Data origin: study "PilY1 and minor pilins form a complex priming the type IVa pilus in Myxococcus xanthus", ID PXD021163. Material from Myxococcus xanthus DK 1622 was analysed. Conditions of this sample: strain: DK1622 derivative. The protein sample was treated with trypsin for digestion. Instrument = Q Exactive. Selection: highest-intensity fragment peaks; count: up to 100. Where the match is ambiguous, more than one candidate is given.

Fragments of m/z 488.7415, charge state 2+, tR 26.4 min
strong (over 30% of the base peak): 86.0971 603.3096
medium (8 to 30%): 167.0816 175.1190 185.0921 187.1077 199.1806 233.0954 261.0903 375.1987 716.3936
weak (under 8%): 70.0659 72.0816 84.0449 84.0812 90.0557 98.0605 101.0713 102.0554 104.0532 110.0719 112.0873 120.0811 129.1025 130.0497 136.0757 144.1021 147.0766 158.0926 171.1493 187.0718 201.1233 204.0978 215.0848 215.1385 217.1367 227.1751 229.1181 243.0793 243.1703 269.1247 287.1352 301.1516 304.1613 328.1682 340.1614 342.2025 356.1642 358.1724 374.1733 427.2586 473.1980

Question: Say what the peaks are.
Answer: 175.1190 y1 +R, 304.1613 y2 +E, 375.1987 y3 +A, 603.3096 y5 +LD, 716.3936 y6 +L, 261.0903 b2 +EM, 374.1733 b3 +L, 158.0926 y1-NH3, 287.1352 y2-NH3, 358.1724 y3-NH3, 473.1980 y4-NH3, 243.0793 b2-H2O, 356.1642 b3-H2O, 102.0554 a1, 233.0954 a2, 187.0718 int(DA), 199.1806 int(LL-CO), 201.1233 int(LD-CO), 227.1751 int(LL), 229.1181 int(LD), 342.2025 int(LLD), 84.0449 immonium E-H2O, 86.0971 immonium L/I, 104.0532 immonium M, 112.0873 immonium R-NH3

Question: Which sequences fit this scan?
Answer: EMLLDAER 0.99

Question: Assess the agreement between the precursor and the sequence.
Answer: The mass error is -1.1 ppm, as the calculated m/z is 488.7420.

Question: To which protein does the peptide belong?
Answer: Lipoprotein (MXAN_7023, Q1CWT7), residues 187 to 194.